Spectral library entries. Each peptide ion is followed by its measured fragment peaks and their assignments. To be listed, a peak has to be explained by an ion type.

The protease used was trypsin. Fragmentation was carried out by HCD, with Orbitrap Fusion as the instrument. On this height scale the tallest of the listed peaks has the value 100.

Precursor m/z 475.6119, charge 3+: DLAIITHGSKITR
157.134  11 "internal LA-CO"
158.093  1 "y(1)-NH3"
167.093  2 "internal HG-CO"
175.119  8 "y(1)"
185.128  9 "internal LA"
187.144  3 "internal IT-CO"
195.088  4 "internal HG"
197.128  1 "internal IT-H2O"
199.180  6 "internal II-CO"
201.123  100 "a(2)"
211.119  2 "internal TH-CO"
215.139  5 "internal IT"
227.175  2 "internal II"
229.118  27 "b(2)"
239.114  7 "internal TH"
276.168  1 "y(2)"
298.212  3 "internal LAI"
300.156  8 "b(3)"
352.197  2 "internal ITH"
389.251  3 "y(3)"
390.729  2 "y(7)-H2O^2"
391.222  1 "y(7)-NH3^2"
399.260  2 "internal AIIT"
399.733  31 "y(7)^2"
441.253  2 "y(8)-H2O^2"
450.257  23 "y(8)^2"
506.798  12 "y(9)^2"
517.342  4 "y(4)"
563.340  8 "y(10)^2"
598.859  15 "y(11)^2"
604.377  6 "y(5)"
643.394  1 "y(6)-H2O"
644.373  3 "y(6)-NH3"
661.399  45 "y(6)"
798.457  21 "y(7)"
899.504  24 "y(8)"
1012.588  5 "y(9)"
Estimated probability: 99%

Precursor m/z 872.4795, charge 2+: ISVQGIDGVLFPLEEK
147.113  5 "y(1)"
159.113  7 "internal SV-CO"
169.097  6 "internal SV-H2O"
173.129  7 "a(2)"
183.114  4 "b(2)-H2O"
183.149  8 "internal PL-CO"
187.108  8 "internal SV"
201.124  18 "b(2)"
211.144  5 "internal PL"
228.134  15 "internal VQ"
258.145  8 "y(2)-H2O"
272.123  9 "internal DGV"
276.155  12 "y(2)"
282.181  20 "b(3)-H2O"
286.139  5 "internal GID"
299.171  11 "internal QGI"
315.167  7 "internal SVQ"
340.187  13 "internal PLE"
372.189  7 "internal SVQG"
387.187  17 "y(3)-H2O"
405.198  12 "y(3)"
469.229  12 "internal PLEE"
487.252  5 "internal FPLE"
597.324  8 "y(5)-H2O"
615.335  100 "y(5)"
714.383  8 "y(13)-NH3^2"
762.402  27 "y(6)"
875.483  21 "y(7)"
1031.573  16 "y(9)"
1146.601  23 "y(10)"
1147.601  25 "y(10) iso1"
1259.683  7 "y(11)"
1316.710  23 "y(12)"
1317.707  26 "y(12) iso1"
Estimated probability: 99%

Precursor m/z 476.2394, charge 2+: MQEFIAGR
102.055  5 "imm(E)"
104.053  100 "imm(M)"
120.081  46 "imm(F)"
157.133  10 "internal IA-CO"
158.093  15 "y(1)-NH3"
175.119  47 "y(1)"
185.128  8 "internal IA"
215.113  9 "y(2)-NH3"
232.140  21 "y(2)"
240.098  7 "internal QE-H2O"
243.080  25 "b(2)-NH3"
249.124  12 "internal EF-CO"
258.109  8 "internal QE"
260.106  39 "b(2)"
277.119  18 "internal EF"
286.151  19 "y(3)-NH3"
303.178  34 "y(3)"
389.149  11 "b(3)"
401.714  11 "y(7)-H2O^2"
416.262  38 "y(4)"
563.331  54 "y(5)"
674.361  11 "y(6)-H2O"
692.373  92 "y(6)"
803.405  35 "y(7)-NH3"
820.430  20 "y(7)"
Estimated probability: 99%

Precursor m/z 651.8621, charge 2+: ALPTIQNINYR
136.076  3 "imm(Y)"
157.133  46 "a(2)"
158.093  2 "y(1)-NH3"
171.113  34 "internal PT-CO"
175.119  11 "y(1)"
181.097  33 "internal PT-H2O"
185.128  9 "b(2)"
187.144  10 "internal TI-CO"
197.129  2 "internal TI-H2O"
199.108  47 "internal PT"
215.139  5 "internal TI"
242.149  5 "internal IQ"
243.109  2 "internal QN"
294.181  19 "internal LPT-H2O"
312.192  7 "internal LPT"
321.156  2 "y(2)-NH3"
338.182  8 "y(2)"
356.193  4 "internal IQN"
365.218  2 "b(4)-H2O"
404.209  2 "y(6)^2"
435.198  4 "y(3)-NH3"
440.250  7 "internal PTIQ"
452.226  21 "y(3)"
460.751  4 "y(7)^2"
550.794  2 "y(9)-H2O^2"
551.290  7 "y(9)-NH3^2"
554.292  3 "internal PTIQN"
559.801  65 "y(9)^2"
565.309  20 "y(4)"
662.326  3 "y(5)-NH3"
667.377  2 "internal PTIQNI"
679.352  56 "y(5)"
790.384  18 "y(6)-NH3"
807.410  100 "y(6)"
903.464  2 "y(7)-NH3"
920.493  83 "y(7)"
1003.534  6 "y(8)-H2O"
1004.518  7 "y(8)-NH3"
1021.541  69 "y(8)"
1100.581  3 "y(9)-H2O"
1101.572  3 "y(9)-NH3"
1118.594  67 "y(9)"
Estimated probability: 99%